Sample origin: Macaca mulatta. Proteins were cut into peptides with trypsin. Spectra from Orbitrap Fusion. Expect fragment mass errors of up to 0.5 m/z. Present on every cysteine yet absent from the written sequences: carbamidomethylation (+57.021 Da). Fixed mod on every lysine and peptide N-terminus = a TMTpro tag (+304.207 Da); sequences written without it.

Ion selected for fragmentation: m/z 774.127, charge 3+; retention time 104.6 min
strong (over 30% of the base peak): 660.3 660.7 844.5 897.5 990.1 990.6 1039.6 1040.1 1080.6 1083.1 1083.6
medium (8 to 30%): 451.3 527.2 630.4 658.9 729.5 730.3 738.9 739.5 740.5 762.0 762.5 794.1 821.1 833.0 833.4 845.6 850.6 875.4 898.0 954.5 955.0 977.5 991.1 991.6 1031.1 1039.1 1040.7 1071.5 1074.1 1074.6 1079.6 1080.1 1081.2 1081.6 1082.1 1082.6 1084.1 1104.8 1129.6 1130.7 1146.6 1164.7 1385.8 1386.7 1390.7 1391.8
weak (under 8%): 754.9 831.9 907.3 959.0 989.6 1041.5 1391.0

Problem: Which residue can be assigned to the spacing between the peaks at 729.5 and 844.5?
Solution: For a gap of 115.0, the match is aspartate (D), with residue mass 115.0.

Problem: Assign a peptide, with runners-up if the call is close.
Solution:
1) VLLVDFLKQENAVSH: secure

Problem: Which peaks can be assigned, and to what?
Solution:
527.2: y5
738.9: y10++
959.0: y14++
630.4: b3
729.5: b4
844.5: b5
1104.8: b7
833.0: b9++
897.5: b10++
954.5: b11++
990.1: b12++
1039.6: b13++
1083.1: b14++
730.3: b4 M+1
845.6: b5 M+1

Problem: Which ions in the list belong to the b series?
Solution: b3, b4, b5, b7, b9, b10, b11, b12, b13 and b14.

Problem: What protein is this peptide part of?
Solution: Protein-glutamine gamma-glutamyltransferase 4 (TGM4, A0A5F8AHV0), residues 10 to 24; it is shared, with other genes numbering 1.

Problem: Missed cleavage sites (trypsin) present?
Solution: 1 skipped, after K8.

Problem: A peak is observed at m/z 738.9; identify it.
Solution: The signal at m/z 738.9 is annotated y10++: the last 10 residues (FLKQENAVSH), charge 2+.